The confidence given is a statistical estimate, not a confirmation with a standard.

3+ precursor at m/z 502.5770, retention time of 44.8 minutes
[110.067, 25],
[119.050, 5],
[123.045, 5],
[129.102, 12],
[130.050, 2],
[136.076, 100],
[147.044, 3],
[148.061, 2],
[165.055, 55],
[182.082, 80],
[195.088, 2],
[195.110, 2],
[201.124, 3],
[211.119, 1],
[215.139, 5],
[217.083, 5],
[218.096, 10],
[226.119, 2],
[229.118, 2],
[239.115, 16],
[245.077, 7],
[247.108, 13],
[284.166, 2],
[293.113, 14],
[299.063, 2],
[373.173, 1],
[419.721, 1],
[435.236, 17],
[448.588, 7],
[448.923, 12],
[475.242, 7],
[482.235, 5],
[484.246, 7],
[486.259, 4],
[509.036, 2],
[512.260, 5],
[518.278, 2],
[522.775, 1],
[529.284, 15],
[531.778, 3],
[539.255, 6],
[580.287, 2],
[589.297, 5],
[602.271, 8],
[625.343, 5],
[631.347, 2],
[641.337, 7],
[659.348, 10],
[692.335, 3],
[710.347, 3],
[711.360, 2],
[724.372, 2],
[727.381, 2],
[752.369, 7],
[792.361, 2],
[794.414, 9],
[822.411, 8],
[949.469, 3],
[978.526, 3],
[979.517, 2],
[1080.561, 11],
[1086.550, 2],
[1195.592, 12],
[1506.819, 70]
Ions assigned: 182.082 [y1+ +Y], 239.115 [b2+ +HT], 482.235 [b4+ +KD], 710.347 [b6+ +LD], 419.721 [b7++ +K], 484.246 [b8++ +E], 1080.561 [b9+ +L], 1195.592 [b10+ +D], 293.113 [y2-H2O+], 692.335 [b6-H2O+], 949.469 [b8-H2O+], 475.242 [b8-H2O++], 531.778 [b9-H2O++], 589.297 [b10-H2O++], 211.119 [a2+], 201.124 [int. DL-CO], 217.083 [int. DE-CO], 229.118 [int. DL], 245.077 [int. DE], 373.173 [int. DKE], 486.259 [int. LDKE], 136.076 [Y immonium]
Peptide call: HTKDLDKELDEY - very high
Mods: none | Chemical formula: C65H100N16O25 | Precursor error: +3.1 ppm | Share of listed intensity explained: 45% | Cleavages seen: 8 of 11 | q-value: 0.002 | Precursor neutral mass: 1504.709 Da | Order taken from the database: H1-T2, K3-D4, L5-D6

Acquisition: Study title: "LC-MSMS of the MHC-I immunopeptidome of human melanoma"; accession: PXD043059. The origin of the sample is Homo sapiens. Sample details: extract: MHC class I immunoprecipitated peptides. Digestion: none; peptides measured without protease treatment. The data come from orbitrap.